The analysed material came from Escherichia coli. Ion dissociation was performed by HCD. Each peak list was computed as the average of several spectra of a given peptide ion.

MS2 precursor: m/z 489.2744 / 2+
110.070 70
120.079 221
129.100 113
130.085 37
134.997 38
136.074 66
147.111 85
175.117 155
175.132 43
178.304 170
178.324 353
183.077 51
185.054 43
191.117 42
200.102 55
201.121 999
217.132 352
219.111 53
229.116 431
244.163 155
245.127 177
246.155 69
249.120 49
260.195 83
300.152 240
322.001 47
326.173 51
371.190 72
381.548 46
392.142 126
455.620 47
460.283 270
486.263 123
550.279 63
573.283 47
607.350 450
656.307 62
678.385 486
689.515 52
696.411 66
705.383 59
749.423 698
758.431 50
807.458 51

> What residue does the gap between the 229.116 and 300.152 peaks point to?
A residue mass of 71.037, that of alanine (A), matches the observed gap of 71.036.

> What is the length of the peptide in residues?
It contains 9 residues.

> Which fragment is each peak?
ion	m/z
y1	175.117
y2	246.155
y4	460.283
y5	607.350
y6	678.385
y7	749.423
b2	229.116
b3	300.152
b4	371.190
a2	201.121
internal AF-CO	191.117
internal AF	219.111
internal FT	249.120
Imm-F	120.079

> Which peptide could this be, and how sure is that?
DLAAFTLAR
Certainty: 99%

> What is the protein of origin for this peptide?
Uridylate kinase (pyrH, P0A7E9), residues 201 to 209.

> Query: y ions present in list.
y1, y2, y4, y5, y6 and y7.

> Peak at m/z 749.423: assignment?
The ion y7 gives the peak at m/z 749.423; it corresponds to the last 7 residues (AAFTLAR), charge 1+.

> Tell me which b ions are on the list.
b2, b3 and b4.